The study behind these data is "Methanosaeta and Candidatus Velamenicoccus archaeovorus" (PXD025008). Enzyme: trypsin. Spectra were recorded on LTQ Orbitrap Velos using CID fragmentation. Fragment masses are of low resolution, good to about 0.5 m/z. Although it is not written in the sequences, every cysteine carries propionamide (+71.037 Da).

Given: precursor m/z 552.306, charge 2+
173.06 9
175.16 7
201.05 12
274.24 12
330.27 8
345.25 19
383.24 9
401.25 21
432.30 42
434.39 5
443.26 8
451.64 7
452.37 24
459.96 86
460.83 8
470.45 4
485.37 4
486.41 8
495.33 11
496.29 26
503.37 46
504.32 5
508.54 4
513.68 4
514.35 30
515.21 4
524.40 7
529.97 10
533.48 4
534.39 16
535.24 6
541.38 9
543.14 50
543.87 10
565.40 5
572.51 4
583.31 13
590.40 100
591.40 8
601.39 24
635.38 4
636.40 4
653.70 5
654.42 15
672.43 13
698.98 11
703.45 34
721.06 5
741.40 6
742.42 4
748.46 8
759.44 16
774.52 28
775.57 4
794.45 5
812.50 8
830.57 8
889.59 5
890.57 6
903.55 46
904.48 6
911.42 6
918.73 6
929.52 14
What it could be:
1) SIEALSASAVR - 99%
Chemical formula: C46H82N14O17
Calculated monoisotopic mass: 1102.5982 Da
Neutral mass: 1102.597 Da
Residues whose order the peaks leave open: S1-I2
Peak assignments: y1 at 175.16, y2 at 274.24, y3 at 345.25, y4 at 432.30, y5 at 503.37, y6 at 590.40, y7 at 703.45, y8 at 774.52, y9 at 903.55, y9^2 at 452.37, b2 at 201.05, b3 at 330.27, b4 at 401.25, b5 at 514.35, b6 at 601.39, b7 at 672.43, b8 at 759.44, b9 at 830.57, b10 at 929.52, y5-H2O at 485.37, y9-H2O^2 at 443.26, b4-H2O at 383.24, b5-H2O at 496.29, b6-H2O at 583.31, b7-H2O at 654.42, b8-H2O at 741.40, b9-H2O at 812.50, a2 at 173.06, precursor-H2O^2 at 543.14, y5 13C at 504.32, b5 13C at 515.21, y6 13C at 591.40, b8-H2O 13C at 742.42, y8 13C at 775.57, y9 13C at 904.48